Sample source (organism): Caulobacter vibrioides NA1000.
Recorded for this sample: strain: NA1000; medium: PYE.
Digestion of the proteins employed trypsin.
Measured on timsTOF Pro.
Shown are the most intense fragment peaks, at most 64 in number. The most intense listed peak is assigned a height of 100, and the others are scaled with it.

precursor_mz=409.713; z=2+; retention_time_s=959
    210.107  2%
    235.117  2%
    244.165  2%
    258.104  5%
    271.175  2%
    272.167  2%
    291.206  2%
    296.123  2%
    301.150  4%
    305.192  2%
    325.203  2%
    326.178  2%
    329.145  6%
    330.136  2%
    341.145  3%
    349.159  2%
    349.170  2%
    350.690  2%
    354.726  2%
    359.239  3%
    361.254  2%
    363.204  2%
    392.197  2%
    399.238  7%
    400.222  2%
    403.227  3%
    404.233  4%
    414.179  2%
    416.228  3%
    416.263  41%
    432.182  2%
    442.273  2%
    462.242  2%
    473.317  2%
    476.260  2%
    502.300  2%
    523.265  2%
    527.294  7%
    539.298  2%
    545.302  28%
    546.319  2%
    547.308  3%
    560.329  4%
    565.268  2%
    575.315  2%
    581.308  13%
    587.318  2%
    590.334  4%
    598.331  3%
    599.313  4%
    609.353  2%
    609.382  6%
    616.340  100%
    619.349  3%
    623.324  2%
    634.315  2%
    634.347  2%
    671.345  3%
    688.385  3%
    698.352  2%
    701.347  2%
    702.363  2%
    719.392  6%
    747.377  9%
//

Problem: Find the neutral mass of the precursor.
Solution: 817.411 Da [(m/z − 1.00728) × 2].

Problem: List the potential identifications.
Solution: AMAEGALR
Estimated confidence: high, 99%

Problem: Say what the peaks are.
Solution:
m/z 271.175: y(2)-NH3
m/z 329.145: internal AEGA
m/z 359.239: y(3)
m/z 399.238: y(4)-NH3
m/z 416.263: y(4)
m/z 527.294: y(5)-H2O
m/z 545.302: y(5)
m/z 598.331: y(6)-H2O
m/z 599.313: y(6)-NH3
m/z 616.340: y(6)
m/z 747.377: y(7)

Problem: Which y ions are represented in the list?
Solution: y3, y4, y5, y6 and y7.

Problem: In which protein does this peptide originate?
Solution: Competence/damage-inducible protein CinA (CCNA_01811, A0A0H3C959), residues 85 to 92.

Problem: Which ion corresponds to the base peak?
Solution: The peak at m/z 616.340 comes from y(6), that is, the last 6 residues (AEGALR), charge 1+.